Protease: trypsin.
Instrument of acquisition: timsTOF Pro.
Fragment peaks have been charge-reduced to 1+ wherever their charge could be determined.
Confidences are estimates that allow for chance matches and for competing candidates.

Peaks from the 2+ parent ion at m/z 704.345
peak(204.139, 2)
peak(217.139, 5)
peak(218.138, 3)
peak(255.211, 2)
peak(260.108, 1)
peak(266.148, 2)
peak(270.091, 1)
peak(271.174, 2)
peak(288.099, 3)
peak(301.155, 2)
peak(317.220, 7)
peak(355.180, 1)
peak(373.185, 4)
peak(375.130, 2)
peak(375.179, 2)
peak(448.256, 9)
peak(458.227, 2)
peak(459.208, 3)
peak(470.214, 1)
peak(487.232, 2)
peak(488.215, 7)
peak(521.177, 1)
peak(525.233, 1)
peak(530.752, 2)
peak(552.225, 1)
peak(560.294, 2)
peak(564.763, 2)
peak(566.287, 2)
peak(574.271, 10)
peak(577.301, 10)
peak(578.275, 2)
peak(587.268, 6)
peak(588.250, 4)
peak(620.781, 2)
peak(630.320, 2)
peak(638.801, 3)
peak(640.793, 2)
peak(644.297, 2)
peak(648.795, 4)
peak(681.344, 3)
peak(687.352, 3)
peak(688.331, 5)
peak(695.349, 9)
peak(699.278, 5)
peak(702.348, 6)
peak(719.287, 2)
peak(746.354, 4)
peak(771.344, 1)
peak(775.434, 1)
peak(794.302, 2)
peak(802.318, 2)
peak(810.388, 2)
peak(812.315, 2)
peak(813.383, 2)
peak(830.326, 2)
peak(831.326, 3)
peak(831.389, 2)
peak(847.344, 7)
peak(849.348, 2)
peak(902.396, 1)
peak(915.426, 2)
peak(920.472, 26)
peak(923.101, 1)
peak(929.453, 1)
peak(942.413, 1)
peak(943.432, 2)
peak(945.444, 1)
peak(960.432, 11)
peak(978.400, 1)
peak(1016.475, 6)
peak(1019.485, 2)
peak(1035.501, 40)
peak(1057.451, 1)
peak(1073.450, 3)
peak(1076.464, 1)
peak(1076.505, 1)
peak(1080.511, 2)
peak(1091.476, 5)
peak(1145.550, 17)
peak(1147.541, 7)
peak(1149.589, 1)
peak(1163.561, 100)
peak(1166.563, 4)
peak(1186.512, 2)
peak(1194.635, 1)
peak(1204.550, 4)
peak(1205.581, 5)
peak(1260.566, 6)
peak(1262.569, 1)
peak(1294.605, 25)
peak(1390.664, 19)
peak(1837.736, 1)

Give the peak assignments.
317.220	y3 +IGK
448.256	y4 +M
577.301	y5 +E
920.472	y7 +K[+86.0368]E
1035.501	y8 +D
1163.561	y9 +Q
1294.605	y10 +M
373.185	b3 +LMQ
488.215	b4 +D
702.348	b5 +K[+86.0368]
831.389	b6 +E
960.432	b7 +E
1091.476	b8 +M
1204.550	b9 +I
688.331	y6-H2O
1145.550	y9-H2O
638.801	y10-H2O 2+
355.180	b3-H2O
813.383	b6-H2O
942.413	b7-H2O
1073.450	b8-H2O
217.139	a2
695.349	prec-H2O 2+
260.108	internal MQ
375.130	internal MQD
458.227	internal QDK[+86.0368]
459.208	internal DK[+86.0368]E
587.268	internal QDK[+86.0368]E
588.250	internal DK[+86.0368]EE

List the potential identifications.
LMQDK[+86.0368]EEMIGK
Probability: 90%
Other candidates: -

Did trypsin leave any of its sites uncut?
Missed sites: 0.